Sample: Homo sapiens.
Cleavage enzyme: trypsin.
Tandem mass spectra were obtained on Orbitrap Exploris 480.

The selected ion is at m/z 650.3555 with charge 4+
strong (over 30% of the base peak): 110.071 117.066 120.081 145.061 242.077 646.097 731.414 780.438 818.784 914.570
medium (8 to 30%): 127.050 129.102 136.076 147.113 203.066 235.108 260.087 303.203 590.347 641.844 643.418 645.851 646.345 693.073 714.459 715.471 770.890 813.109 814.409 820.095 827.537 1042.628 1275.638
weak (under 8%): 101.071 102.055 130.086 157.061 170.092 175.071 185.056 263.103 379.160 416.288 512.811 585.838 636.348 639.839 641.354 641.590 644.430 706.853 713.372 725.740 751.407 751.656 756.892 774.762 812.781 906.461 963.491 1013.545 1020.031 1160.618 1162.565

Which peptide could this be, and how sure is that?
GSDFDC[Carbamidomethyl]ELRLLIHQSLAGGIIGVK [99%]

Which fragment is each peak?
101.071 = immonium Q | 102.055 = immonium E | 110.071 = immonium H | 117.066 = a2 | 120.081 = immonium F | 127.050 = b2-H2O | 129.102 = y1-H2O | 130.086 = y1-NH3 | 145.061 = b2 | 147.113 = y1 | 175.071 = int SD-CO | 185.056 = int SD-H2O | 203.066 = int SD | 235.108 = int DF-CO | 242.077 = b3-H2O | 260.087 = b3 | 263.103 = int DF | 303.203 = y3 | 416.288 = y4 | 512.811 = y11-H2O(2+) | 590.347 = y12(2+) | 643.418 = y7 | 645.851 = precursor-H2O(4+) | 646.097 = precursor-NH3(4+) | 646.345 = precursor-NH3(4+)+i | 693.073 = y19(3+) | 714.459 = y8 | 731.414 = y20(3+) | 780.438 = y21(3+) | 818.784 = y22(3+) | 827.537 = y9 | 914.570 = y10 | 1042.628 = y11

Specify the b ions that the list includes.
b2 and b3.

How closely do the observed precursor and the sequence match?
Theoretical m/z = 650.3482, thus error = +11.3 ppm.